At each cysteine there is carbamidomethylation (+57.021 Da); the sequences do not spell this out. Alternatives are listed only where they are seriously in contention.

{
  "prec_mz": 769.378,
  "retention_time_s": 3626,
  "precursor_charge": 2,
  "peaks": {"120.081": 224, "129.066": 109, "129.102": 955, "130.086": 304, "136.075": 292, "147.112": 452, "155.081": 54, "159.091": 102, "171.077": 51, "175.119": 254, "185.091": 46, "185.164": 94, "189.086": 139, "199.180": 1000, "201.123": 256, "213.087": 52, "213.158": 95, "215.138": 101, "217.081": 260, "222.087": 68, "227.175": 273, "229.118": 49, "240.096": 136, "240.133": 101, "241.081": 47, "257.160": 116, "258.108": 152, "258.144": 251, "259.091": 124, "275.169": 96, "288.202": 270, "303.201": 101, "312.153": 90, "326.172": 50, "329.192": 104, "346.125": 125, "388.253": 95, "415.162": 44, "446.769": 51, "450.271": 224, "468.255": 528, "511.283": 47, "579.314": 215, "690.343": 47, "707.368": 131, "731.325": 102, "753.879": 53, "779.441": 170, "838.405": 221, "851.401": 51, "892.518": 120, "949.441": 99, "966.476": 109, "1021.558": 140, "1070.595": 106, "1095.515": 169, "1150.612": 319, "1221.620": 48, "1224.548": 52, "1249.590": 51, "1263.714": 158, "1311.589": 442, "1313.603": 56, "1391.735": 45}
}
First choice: LISEEQMQEFGVK
Reliability: 99%
Modifications: none; Formula: C67H108N16O23S; Calculated monoisotopic mass: 1536.7494 Da; Share of listed intensity explained: 47%; Backbone bonds with an ion: 10 of 12; Protein match: RNA-binding protein 12B-A (Rbm12b1, Q80YR9); Location: 475-487; Organism: Mus musculus; Precursor neutral mass: 1536.741 Da; Order not fixed by the main ion series: G11-V12
Interpreted peaks: y1 = 147.112; y3 = 303.201; y4 = 450.271; y5 = 579.314; y6 = 707.368; y7 = 838.405; y8 = 966.476; y9 = 1095.515; y10 = 1224.548; y11 = 1311.589; b2 = 227.175; y1-H2O = 129.102; y1-NH3 = 130.086; y6-NH3 = 690.343; y8-NH3 = 949.441; a2 = 199.180; int SEE = 346.125; immonium F = 120.081
Another precursor seems to contribute: RPVDPTLLEELQK (2+), giving y2 = 275.169; y3 = 388.253; b4 = 468.255; b7 = 779.441; b8 = 892.518; b10 = 1150.612

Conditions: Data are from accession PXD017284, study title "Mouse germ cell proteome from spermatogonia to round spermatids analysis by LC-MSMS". The sample was sourced from Mus musculus. Recorded for this sample: material: male germ cells; fraction: fraction 2. enzyme=trypsin. Instrument and fragmentation method: Q Exactive HF, HCD.